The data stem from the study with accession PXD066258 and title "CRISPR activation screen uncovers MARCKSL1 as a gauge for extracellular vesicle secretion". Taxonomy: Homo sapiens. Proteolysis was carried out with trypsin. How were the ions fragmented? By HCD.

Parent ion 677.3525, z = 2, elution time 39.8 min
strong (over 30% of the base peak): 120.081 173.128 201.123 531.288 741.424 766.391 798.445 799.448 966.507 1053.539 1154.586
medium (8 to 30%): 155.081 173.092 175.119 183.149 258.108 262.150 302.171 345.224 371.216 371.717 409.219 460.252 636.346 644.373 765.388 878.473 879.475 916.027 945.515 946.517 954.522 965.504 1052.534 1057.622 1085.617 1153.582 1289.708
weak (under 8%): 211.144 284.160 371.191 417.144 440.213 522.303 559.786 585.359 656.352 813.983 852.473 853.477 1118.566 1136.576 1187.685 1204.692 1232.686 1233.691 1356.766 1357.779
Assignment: SLTSSLENIFSR [99%]
Modified residues: none | Chemical formula: C58H96N16O21 | Precursor mass error: -2.3 ppm | Protein: TBC1 domain family member 4 (TBC1D4, O60343) | Taxon: Homo sapiens
Fragment annotation:
- 173.128: a2+
- 120.081: imm F
- 201.123: b2+
- 175.119: y1+
- 765.388: y6+
- 1052.534: y9+
- 965.504: y8+
- 636.346: y5+
- 409.219: y3+
- 1153.582: y10+
- 878.473: y7+
- 302.171: b3+
- 262.150: y2+
- 284.160: b3-H2O+
- 522.303: y4+
- 371.191: b4-H2O+